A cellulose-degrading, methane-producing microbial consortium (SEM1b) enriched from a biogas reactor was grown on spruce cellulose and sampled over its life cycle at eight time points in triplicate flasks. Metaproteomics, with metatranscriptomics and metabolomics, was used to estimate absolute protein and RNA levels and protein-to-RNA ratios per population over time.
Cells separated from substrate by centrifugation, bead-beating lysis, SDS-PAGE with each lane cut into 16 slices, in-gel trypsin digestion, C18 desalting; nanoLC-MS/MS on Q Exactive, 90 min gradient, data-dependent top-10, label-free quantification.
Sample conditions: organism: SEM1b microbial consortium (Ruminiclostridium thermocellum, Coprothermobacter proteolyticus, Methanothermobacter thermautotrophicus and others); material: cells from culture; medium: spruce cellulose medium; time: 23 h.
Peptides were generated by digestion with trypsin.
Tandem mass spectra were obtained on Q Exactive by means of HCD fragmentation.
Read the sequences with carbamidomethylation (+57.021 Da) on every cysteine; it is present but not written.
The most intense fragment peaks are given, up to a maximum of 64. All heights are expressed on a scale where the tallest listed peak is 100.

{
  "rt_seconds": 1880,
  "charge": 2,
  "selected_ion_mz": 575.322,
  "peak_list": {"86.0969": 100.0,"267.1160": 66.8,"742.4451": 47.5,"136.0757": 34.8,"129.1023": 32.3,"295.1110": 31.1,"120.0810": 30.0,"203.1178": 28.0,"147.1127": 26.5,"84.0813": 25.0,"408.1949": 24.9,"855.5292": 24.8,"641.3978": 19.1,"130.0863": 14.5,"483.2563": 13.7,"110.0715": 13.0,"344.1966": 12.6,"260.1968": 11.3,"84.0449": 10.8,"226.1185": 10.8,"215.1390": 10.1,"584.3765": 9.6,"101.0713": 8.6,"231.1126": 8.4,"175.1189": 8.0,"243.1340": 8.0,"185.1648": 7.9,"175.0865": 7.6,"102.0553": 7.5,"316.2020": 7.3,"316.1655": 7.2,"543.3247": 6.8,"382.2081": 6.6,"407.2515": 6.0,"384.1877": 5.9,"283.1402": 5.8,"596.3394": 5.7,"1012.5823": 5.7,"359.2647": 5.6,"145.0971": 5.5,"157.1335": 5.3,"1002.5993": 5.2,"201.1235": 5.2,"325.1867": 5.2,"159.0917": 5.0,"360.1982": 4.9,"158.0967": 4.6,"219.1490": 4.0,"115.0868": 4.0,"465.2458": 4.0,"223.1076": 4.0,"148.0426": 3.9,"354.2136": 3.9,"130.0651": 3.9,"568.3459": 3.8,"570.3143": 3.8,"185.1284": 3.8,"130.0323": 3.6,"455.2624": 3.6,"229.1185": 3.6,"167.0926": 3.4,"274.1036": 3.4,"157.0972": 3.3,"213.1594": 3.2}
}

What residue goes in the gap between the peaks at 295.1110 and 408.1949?
That is a gap of 113.0839, so it matches leucine or isoleucine (L/I) (residue mass 113.0841).

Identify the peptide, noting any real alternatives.
M(ox)FITGPQVIK [confident]

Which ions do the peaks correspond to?
Q-NH3 immonium 84.0449
K-NH3 immonium 84.0813
L/I immonium 86.0969
Q immonium 101.0713
F immonium 120.0810
y1-H2O 129.1023
y1-NH3 130.0863
y1 147.1127
internal VI-CO 185.1648
internal VI 213.1594
internal IT 215.1390
internal PQ 226.1185
b2-CH4SO 231.1126
y2 260.1968
a2 267.1160
internal GPQ 283.1402
b2 295.1110
internal PQV 325.1867
b3-CH4SO 344.1966
y3 359.2647
internal GPQV 382.2081
internal TGPQ 384.1877
b3 408.1949
prec-CH4SO 2+ 543.3247
y5 584.3765
y6 641.3978
y7 742.4451
y8 855.5292
y9 1002.5993

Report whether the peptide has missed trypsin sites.
Zero.

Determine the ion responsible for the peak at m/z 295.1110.
The m/z 295.1110 peak is b2, meaning the first 2 residues (MF), charge 1+.